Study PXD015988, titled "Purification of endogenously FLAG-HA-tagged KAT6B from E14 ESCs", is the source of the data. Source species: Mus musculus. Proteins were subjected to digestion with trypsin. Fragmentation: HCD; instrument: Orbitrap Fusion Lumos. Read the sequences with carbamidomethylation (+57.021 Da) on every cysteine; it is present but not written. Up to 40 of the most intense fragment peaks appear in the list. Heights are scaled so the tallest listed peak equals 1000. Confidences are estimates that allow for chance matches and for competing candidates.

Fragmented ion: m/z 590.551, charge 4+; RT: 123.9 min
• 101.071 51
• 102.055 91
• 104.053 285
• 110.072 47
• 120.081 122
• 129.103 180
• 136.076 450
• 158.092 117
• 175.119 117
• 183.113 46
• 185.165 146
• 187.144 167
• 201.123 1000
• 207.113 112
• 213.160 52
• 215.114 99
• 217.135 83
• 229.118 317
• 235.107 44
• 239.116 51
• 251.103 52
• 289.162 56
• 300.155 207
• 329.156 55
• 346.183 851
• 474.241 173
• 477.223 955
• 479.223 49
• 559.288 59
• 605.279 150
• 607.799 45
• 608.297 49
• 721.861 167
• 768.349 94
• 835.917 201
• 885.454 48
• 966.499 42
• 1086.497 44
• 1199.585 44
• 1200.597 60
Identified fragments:
175.119  y1 +R
289.162  y3 +GG
346.183  y4 +G
477.223  y5 +M
239.116  y5++
229.118  b2 +DI
300.155  b3 +A
1086.497  b9
1199.585  b10 +I
721.861  b12++ +KD
835.917  b14++ +ID
885.454  b15++ +V
158.092  y1-NH3
215.114  y2-NH3
329.156  y4-NH3
201.123  a2
185.165  VI-CO internal
207.113  AY-CO internal
213.160  VI internal
235.107  AY internal
101.071  imm Q
104.053  imm M
110.072  imm H
136.076  imm Y
1200.597  b10 isotope
Best candidate: DIAYQLMHNIKDIDVIMGGGR, probability 0.99
PTMs: none
Calculated mass: 2358.1824 Da
Bond coverage: 11 of 20
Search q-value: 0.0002
Observed mass: 2358.175 Da
Order not shown by the fragments: D1-I2, Y4-N9, K11-D12, I13-D14